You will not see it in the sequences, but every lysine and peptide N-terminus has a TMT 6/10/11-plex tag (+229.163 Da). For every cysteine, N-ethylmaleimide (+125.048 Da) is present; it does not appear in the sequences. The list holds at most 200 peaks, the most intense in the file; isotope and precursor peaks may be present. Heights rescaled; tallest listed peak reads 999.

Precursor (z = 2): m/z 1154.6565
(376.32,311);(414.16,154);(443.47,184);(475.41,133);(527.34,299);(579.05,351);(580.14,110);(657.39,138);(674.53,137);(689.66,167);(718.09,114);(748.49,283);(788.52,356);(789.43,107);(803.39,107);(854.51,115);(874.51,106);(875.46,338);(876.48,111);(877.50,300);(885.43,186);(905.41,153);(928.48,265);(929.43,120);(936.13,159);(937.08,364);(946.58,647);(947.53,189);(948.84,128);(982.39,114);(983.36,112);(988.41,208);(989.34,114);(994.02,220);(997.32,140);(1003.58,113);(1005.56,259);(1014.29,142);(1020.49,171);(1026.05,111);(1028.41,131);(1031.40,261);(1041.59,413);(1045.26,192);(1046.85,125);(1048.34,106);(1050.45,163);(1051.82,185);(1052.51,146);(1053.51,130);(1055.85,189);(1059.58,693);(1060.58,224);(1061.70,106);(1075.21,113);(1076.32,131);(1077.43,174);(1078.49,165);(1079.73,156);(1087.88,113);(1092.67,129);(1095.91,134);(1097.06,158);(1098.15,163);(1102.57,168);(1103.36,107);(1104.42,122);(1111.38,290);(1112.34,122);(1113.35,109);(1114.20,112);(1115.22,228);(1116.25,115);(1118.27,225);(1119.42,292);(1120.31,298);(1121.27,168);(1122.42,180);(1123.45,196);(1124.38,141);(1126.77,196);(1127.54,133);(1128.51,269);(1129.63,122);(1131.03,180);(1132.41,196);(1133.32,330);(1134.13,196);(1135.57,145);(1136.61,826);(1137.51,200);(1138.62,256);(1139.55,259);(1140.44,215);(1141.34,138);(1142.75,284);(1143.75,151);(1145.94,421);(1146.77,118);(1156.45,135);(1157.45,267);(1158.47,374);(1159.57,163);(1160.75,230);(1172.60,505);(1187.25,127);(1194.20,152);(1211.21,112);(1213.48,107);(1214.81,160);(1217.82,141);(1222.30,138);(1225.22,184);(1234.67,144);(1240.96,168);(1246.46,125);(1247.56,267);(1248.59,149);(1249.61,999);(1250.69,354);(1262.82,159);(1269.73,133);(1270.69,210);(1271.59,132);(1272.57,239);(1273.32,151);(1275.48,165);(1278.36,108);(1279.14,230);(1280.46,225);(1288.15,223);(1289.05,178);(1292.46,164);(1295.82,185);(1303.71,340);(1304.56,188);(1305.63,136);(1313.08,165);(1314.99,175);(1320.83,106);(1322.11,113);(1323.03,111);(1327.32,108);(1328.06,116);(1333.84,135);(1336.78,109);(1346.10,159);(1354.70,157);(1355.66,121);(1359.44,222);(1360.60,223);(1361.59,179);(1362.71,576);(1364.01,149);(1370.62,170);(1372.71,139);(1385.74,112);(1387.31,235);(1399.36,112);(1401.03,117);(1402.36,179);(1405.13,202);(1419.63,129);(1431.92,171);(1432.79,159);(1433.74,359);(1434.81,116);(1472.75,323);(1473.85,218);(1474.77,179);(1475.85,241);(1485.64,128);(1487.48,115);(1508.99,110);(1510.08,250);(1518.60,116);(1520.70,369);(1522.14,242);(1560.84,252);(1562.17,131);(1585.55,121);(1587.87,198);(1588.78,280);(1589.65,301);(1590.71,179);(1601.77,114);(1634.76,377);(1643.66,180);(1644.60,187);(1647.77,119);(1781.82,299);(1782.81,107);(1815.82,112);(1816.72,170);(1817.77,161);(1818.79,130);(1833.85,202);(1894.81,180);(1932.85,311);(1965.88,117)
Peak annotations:
376.32 → y1 +K
475.41 → y2 +V
748.49 → y5 +SGE
877.50 → y6 +E
1005.56 → y7 +Q
1136.61 → y8 +M
1249.61 → y9 +L
1362.71 → y10 +I
1433.74 → y11 +A
1520.70 → y12 +S
1634.76 → y13 +N
1781.82 → y14 +F
1965.88 → y16 +AL
414.16 → b2 +LA
527.34 → b3 +L
674.53 → b4 +F
788.52 → b5 +N
875.46 → b6 +S
946.58 → b7 +A
1059.58 → b8 +I
1172.60 → b9 +L
1303.71 → b10 +M
1431.92 → b11 +Q
1560.84 → b12 +E
1647.77 → b13 +S
1833.85 → b15 +GE
1932.85 → b16 +V
928.48 → b7-H2O
1041.59 → b8-H2O
1145.94 → p-H2O 2+
789.43 → b5 iso1
876.48 → b6 iso1
947.53 → b7 iso1
1060.58 → b8 iso1
1137.51 → y8 iso1
1250.69 → y9 iso1
1304.56 → b10 iso1
1432.79 → b11 iso1
1434.81 → y11 iso1
1782.81 → y14 iso1
Suggested sequence: LALFNSAILMQESGEVK
Certainty: almost certain, 99%
Lower-ranked matches: -
Monoisotopic mass: 2307.2914 Da
Error: +3.1 ppm
Explained intensity: 32%
Bond coverage: 15 of 16
Protein match: Protein O-mannosyl-transferase TMTC3 (Tmtc3, Q8BRH0)
Location: 637-653
Species: Mus musculus

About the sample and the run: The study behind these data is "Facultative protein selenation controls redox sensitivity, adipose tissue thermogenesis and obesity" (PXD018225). The sample comes from Mus musculus. The digestion used trypsin. The instrument in this experiment was LTQ Orbitrap Velos; ions were fragmented by CID. Expect fragment mass errors of up to 0.5 m/z.